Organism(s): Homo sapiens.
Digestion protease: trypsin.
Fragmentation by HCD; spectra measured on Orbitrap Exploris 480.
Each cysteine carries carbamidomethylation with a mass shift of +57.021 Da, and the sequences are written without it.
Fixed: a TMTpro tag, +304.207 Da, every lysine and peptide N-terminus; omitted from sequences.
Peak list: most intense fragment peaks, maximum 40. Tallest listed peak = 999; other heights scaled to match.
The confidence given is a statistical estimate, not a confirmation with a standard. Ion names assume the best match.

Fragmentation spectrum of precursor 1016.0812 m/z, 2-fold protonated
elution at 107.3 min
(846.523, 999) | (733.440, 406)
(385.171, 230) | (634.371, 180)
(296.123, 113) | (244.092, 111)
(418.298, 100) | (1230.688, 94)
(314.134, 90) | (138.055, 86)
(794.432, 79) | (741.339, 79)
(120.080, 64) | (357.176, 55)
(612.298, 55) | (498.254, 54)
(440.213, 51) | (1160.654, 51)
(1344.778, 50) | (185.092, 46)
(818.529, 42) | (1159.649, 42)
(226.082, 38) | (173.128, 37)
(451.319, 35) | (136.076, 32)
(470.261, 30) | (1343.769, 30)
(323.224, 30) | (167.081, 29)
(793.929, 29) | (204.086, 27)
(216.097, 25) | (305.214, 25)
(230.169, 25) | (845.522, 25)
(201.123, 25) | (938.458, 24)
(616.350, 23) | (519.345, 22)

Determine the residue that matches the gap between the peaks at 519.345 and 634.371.
Gap: 115.026 | Match: aspartate (D) | Residue mass: 115.027

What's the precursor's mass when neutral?
In daltons, 2030.148, from (m/z − 1.00728) × 2.

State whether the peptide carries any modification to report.
No, nothing to report.

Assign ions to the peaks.
* 418.30 = b1
* 519.35 = b2
* 634.37 = b3
* 733.44 = b4
* 846.52 = b5
* 1159.65 = b8
* 1230.69 = b9
* 1343.77 = b10
* 818.53 = a5
* 167.08 = internal PS-H2O
* 173.13 = internal TV-CO
* 185.09 = internal PS
* 201.12 = internal TV
* 216.10 = internal NE-CO
* 226.08 = internal NE-H2O
* 244.09 = internal NE
* 296.12 = internal PSE-H2O
* 314.13 = internal PSE
* 357.18 = internal INE
* 385.17 = internal PSEA
* 470.26 = internal INEL
* 498.25 = internal PSEAI
* 612.30 = internal PSEAIN
* 305.21 = tag ion
* 1160.65 = b8 M+1

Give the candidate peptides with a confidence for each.
1) ITDVIPSEAINELTVL (99%)

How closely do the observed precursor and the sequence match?
The theoretical value, m/z 1016.0809, yields a relative error of +0.3 ppm.

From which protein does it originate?
Antithrombin-III (SERPINC1, P01008), residues 230 to 245.

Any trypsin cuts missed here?
No.